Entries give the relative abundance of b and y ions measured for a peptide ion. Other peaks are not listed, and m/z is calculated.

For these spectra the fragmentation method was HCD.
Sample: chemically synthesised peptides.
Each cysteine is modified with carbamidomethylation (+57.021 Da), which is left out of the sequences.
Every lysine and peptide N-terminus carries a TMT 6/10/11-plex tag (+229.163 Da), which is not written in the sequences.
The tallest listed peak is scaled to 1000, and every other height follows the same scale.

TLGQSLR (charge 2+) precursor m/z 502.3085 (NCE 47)
175.119 | 1000 (y1)
288.203 | 110 (y2)
331.218 | 350 (b1)
375.235 | 60 (y3)
444.302 | 260 (b2)
501.323 | 390 (b3)
560.315 | 110 (y5)
629.382 | 370 (b4)
673.399 | 100 (y6)
716.414 | 160 (b5)

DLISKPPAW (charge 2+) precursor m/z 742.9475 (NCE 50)
205.097 | 110 (y1)
276.134 | 110 (y2)
345.197 | 1000 (b1)
373.187 | 170 (y3)
458.281 | 490 (b2)
470.240 | 230 (y4)
508.331 | 40 (b5++)
571.365 | 210 (b3)
658.397 | 80 (b4)

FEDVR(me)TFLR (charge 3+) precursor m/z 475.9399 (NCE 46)
175.119 | 1000 (y1)
288.203 | 170 (y2)
377.239 | 350 (b1)
403.256 | 380 (y6++)
435.271 | 220 (y3)
445.750 | 30 (b5++)
460.769 | 20 (y7++)
506.281 | 360 (b2)
536.319 | 520 (y4)
621.308 | 700 (b3)
720.377 | 40 (b4)

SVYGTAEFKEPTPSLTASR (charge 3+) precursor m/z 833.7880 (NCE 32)
175.119 | 20 (y1)
317.202 | 20 (b1)
416.271 | 30 (b2)
579.334 | 10 (b3)
708.406 | 10 (y11++)
721.408 | 40 (b9++)
731.405 | 20 (y7)
781.941 | 30 (y12++)
785.930 | 90 (b10++)
808.440 | 10 (b6)
834.456 | 1000 (b11++)
884.980 | 30 (b12++)
929.505 | 70 (y9)
937.483 | 20 (b7)
961.015 | 20 (y16++)
1042.547 | 30 (y17++)
1058.548 | 20 (y10)
1092.081 | 10 (y18++)
1163.123 | 20 (b18++)